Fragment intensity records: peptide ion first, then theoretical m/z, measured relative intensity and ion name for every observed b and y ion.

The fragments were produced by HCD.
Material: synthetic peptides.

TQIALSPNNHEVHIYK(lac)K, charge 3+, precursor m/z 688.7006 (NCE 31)
(147.113,279) (y1)
(230.114,999) (b2)
(343.198,250) (b3)
(347.229,308) (y2)
(414.235,135) (b4)
(527.319,9) (b5)
(538.778,12) (b10^2+)
(623.376,37) (y4)
(652.833,6) (b12^2+)
(721.363,11) (b13^2+)
(725.875,388) (y11^2+)
(760.435,67) (y5)
(769.392,191) (y12^2+)
(825.934,67) (y13^2+)
(859.504,58) (y6)
(861.452,378) (y14^2+)
(917.994,259) (y15^2+)
(988.546,43) (y7)
(1239.648,18) (y9)
(1304.659,24) (b12)
(1450.744,27) (y11)

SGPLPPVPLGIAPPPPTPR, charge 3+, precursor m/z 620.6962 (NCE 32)
(175.119,107) (y1)
(242.114,381) (b3)
(272.172,10) (y2)
(284.166,183) (y5^2+)
(332.692,309) (y6^2+)
(355.198,152) (b4)
(373.219,4) (y3)
(381.219,704) (y7^2+)
(470.272,142) (y4)
(549.303,69) (b6)
(567.325,207) (y5)
(606.859,60) (y12^2+)
(648.372,215) (b7)
(664.378,305) (y6)
(753.446,178) (y15^2+)
(761.430,999) (y7)
(832.468,102) (y8)
(858.508,48) (b9)
(858.514,48) (y17^2+)
(915.530,265) (b10)
(1002.573,66) (y10)
(1028.614,23) (b11)
(1099.651,107) (b12)
(1115.657,7) (y11)
(1212.710,61) (y12)
(1311.778,5) (y13)

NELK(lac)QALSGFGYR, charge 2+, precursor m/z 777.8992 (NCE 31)
(175.119,172) (y1)
(244.093,945) (b2)
(338.182,82) (y2)
(343.666,4) (y6^2+)
(357.177,572) (b3)
(395.204,189) (y3)
(435.240,1) (b7^2+)
(542.272,66) (y4)
(557.293,163) (b4)
(599.294,260) (y5)
(599.814,61) (y10^2+)
(656.356,34) (y11^2+)
(685.352,33) (b5)
(686.326,581) (y6)
(756.389,68) (b6)
(799.410,477) (y7)
(869.473,19) (b7)
(870.447,755) (y8)
(998.505,999) (y9)
(1013.526,5) (b9)
(1198.621,494) (y10)
(1217.616,1) (b11)
(1311.706,157) (y11)
(1440.748,3) (y12)